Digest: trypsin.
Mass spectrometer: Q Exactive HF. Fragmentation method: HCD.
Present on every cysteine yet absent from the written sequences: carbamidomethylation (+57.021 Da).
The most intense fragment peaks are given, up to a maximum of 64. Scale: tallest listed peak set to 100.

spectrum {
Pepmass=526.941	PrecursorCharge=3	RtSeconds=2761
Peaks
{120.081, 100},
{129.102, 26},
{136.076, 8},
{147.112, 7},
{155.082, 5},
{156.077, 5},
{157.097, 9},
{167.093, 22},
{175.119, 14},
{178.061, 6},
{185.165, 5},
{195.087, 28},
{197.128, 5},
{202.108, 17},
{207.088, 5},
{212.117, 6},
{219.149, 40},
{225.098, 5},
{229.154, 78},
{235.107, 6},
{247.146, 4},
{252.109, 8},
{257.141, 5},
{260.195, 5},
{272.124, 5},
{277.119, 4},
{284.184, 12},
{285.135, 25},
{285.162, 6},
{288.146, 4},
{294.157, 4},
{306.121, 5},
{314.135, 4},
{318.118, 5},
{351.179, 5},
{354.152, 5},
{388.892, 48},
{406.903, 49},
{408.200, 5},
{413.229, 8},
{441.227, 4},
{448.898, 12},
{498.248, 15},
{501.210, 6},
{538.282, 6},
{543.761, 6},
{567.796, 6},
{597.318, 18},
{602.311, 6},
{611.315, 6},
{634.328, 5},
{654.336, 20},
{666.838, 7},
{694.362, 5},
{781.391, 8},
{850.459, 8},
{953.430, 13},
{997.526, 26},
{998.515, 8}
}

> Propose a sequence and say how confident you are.
FVGHGVGPVFHSEPL (confidence 0.99)

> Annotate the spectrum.
120.081 (immonium F) | 129.102 (internal-VG-CO) | 155.082 (internal-GP) | 157.097 (internal-VG) | 167.093 (internal-GH-CO) | 195.087 (internal-GH) | 197.128 (internal-PV) | 207.088 (internal-HS-H2O) | 219.149 (a_2) | 225.098 (internal-HS) | 229.154 (y_2) | 247.146 (b_2) | 252.109 (internal-GHG) | 257.141 (internal-FH-CO) | 285.135 (internal-FH) | 294.157 (internal-VGH) | 314.135 (internal-SEP) | 351.179 (internal-VGHG) | 413.229 (a_4) | 441.227 (b_4) | 498.248 (b_5) | 501.210 (internal-FHSE) | 567.796 (b_11^2+) | 597.318 (b_6) | 602.311 (b_12-H2O^2+) | 611.315 (b_12^2+) | 654.336 (b_7) | 666.838 (y_13^2+) | 850.459 (b_9) | 997.526 (b_10)

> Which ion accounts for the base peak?
The signal at m/z 120.081 is annotated immonium F: the immonium ion of phenylalanine.

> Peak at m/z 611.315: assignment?
At m/z 611.315 the ion is b_12^2+, which denotes the first 12 residues (FVGHGVGPVFHS), charge 2+.

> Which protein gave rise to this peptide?
Methionine aminopeptidase 1B, chloroplastic (MAP1B, Q9FV52), residues 287 to 301 (other genes whose proteins hold it: 4).

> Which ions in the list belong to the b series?
b2, b4, b5, b6, b7, b9, b10, b11 and b12.